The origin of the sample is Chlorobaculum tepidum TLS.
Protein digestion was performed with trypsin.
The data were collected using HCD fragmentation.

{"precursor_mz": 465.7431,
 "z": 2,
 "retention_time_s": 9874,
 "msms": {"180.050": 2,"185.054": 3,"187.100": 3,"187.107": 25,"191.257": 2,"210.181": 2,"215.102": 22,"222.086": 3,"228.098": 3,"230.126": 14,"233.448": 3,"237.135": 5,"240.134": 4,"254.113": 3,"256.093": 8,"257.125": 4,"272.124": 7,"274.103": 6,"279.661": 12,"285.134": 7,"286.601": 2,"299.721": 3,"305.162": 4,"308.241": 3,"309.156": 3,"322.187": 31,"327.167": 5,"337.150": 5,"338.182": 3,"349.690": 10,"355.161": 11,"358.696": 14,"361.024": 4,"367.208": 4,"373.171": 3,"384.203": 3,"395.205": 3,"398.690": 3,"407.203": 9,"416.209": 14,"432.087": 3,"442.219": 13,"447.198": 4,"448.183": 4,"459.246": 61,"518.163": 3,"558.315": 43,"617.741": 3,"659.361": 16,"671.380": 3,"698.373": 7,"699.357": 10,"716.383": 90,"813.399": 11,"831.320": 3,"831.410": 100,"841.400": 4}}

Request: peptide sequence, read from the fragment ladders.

Precursor m/z 465.7431 at 2+ works out to 929.472 Da neutral mass.

y ladder, read from the C-terminal end, beginning with water plus a proton (19.018):
y2 322.187: +303.169 = maybe F + R; order not shown
y3 459.246: +137.059 = H
y4 558.315: +99.069 = V
y5 659.361: +101.046 = T
y6 716.383: +57.022 = G
y7 831.410: +115.027 = D
Gap from the last y ion to MH+: 99.07 = V

b series, reading in from the N-terminus, initial value a proton (1.007):
b2 215.102: +214.095 = maybe D + V; order not shown
b3 272.124: +57.022 = G
b4 373.171: +101.047 = T

Partial sequence: VDGTVH[303.169].

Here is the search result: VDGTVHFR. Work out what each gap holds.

Gap 303.169 -> FR (303.170)
Whole peptide: calculated 929.472 Da, measured 929.472.

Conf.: confident, 99%
Peak assignments: 187.107 a2 | 215.102 b2 | 237.135 int. VH | 254.113 b3-H2O | 256.093 int. DGT-H2O | 272.124 b3 | 274.103 int. DGT | 279.661 y4++ | 285.134 int. HF | 305.162 y2-NH3 | 322.187 y2 | 338.182 int. TVH | 349.690 y6-H2O++ | 355.161 b4-H2O | 358.696 y6++ | 373.171 b4 | 384.203 int. VHF | 395.205 int. GTVH | 407.203 y7-H2O++ | 416.209 y7++ | 442.219 y3-NH3 | 459.246 y3 | 558.315 y4 | 659.361 y5 | 698.373 y6-H2O | 699.357 y6-NH3 | 716.383 y6 | 813.399 y7-H2O | 831.410 y7